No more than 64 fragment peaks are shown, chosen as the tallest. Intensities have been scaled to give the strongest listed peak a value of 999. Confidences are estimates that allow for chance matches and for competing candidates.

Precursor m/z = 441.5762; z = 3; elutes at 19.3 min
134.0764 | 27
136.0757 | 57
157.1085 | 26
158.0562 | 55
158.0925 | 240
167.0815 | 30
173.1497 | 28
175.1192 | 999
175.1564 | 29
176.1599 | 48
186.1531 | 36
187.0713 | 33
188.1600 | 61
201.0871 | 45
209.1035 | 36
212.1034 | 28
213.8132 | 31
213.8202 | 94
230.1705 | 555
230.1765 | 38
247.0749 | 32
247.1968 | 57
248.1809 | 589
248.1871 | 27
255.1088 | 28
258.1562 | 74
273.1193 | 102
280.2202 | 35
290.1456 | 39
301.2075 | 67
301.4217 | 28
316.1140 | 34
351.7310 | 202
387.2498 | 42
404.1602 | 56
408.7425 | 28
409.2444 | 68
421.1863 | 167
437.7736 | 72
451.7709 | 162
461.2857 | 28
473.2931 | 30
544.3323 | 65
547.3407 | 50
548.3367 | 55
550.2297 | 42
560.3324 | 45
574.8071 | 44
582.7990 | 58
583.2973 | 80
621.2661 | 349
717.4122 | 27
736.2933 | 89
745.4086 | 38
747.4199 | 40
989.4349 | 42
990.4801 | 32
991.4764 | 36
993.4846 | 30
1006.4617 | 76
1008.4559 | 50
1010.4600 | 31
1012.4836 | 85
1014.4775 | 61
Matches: {"(+229.16)-K(+229.16)DAEMDR": 0.99}
PTMs: a TMT 6/10/11-plex tag on the N-terminus and a TMT 6/10/11-plex tag on K1
Precursor mass error: +0.1 ppm
Share of listed intensity explained: 55%
Residues the ladder does not order: none
Peak annotations: 157.11 -> y1-H2O; 158.09 -> y1-NH3; 175.12 -> y1; 187.07 -> internal-DA; 201.09 -> internal-AE; 230.17 -> cleaved tag; 247.07 -> internal-MD; 273.12 -> y2-NH3; 290.15 -> y2; 316.11 -> internal-DAE; 351.73 -> b2^2; 387.25 -> b3^2; 404.16 -> y3-NH3; 421.19 -> y3; 451.77 -> b4^2; 550.23 -> y4; 574.81 -> b6^2; 621.27 -> y5; 736.29 -> y6

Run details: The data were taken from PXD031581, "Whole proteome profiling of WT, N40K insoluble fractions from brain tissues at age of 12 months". Sample source (organism): Mus musculus. Sample conditions: run type: fraction series; material: hippocampus; time: 12 months of age; extract: RIPA-insoluble fraction (8 M urea, 2% SDS); tmt mix: wild type and N40K transgenic; fraction: 33. Peptides were produced with trypsin as the protease. Instrument: Q Exactive HF, HCD.